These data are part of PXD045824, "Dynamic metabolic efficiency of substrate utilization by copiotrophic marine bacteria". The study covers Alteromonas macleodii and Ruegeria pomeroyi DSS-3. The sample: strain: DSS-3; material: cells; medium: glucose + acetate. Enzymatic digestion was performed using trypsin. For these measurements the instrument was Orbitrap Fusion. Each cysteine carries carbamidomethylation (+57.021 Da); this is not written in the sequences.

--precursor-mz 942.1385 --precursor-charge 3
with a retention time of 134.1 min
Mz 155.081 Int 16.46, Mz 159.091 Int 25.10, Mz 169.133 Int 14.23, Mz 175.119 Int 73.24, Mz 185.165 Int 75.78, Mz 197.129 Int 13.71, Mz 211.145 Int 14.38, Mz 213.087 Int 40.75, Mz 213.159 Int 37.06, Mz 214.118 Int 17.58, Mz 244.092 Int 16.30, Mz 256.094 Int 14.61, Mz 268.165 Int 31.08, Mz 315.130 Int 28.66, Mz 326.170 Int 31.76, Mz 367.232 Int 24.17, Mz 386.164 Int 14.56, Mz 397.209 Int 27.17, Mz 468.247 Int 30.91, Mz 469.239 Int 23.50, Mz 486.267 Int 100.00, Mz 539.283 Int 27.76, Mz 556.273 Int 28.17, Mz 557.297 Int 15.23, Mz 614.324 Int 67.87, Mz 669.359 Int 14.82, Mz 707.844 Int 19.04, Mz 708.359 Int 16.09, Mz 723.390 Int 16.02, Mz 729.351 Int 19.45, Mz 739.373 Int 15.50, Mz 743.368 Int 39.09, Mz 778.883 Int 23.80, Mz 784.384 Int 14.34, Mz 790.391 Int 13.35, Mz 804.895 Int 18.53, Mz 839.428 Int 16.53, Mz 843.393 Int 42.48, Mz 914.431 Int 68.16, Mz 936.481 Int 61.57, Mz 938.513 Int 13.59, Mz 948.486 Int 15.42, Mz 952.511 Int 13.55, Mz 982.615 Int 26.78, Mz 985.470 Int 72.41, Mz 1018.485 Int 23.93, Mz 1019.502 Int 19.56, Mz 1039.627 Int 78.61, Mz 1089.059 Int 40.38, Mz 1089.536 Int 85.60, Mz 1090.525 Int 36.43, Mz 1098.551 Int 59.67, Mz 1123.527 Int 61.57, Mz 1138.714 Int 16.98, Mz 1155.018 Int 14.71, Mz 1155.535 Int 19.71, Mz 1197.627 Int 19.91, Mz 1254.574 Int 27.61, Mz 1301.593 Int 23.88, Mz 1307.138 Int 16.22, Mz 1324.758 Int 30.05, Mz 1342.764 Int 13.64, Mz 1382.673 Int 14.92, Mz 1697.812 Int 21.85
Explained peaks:
- 169.133: internal PV-CO
- 175.119: y1
- 197.129: internal PV
- 213.087: internal PD
- 214.118: internal AAA
- 244.092: internal GAD
- 268.165: internal APV
- 315.130: internal AGAD
- 326.170: internal PDL
- 386.164: b5
- 397.209: internal APDL
- 468.247: internal PDLAA
- 469.239: y4-NH3
- 486.267: y4
- 539.283: internal PDLAAA
- 556.273: b7
- 557.297: y5
- 614.324: y6
- 669.359: b8
- 729.351: y7
- 784.384: b9
- 843.393: y8
- 914.431: y9
- 936.481: precursor-NH3+++
- 985.470: y10
- 1018.485: b11
- 1089.536: b12
- 1098.551: y11
- 1197.627: y12
- 1301.593: b14
Best hit: AAGADAVLDYAAPDLAAAVLAANDGAPVDR
Estimated confidence: 99%
Theoretical neutral mass: 2823.4039 Da | Mass error: -3.6 ppm | Matched intensity: 56% | Backbone bonds with an ion: 17 of 29 | Protein: Oxidoreductase, zinc-binding dehydrogenase family (SPO0616, Q5LVS9) | Protein positions: 189-218 | Species: Ruegeria pomeroyi | Precursor neutral mass: 2823.394 Da | Order taken from the database: A1-D5, A6-V7, Y10-A11, P13-D14, L15-A18, P27-D29
Likely interfering peptide: VLGSEYPGIVISDIKMPGMDGMQFLK/3 at m/z 942.48, with b2 213.159, y6 723.390, y10 1123.527, y11 1254.574, y15 1697.812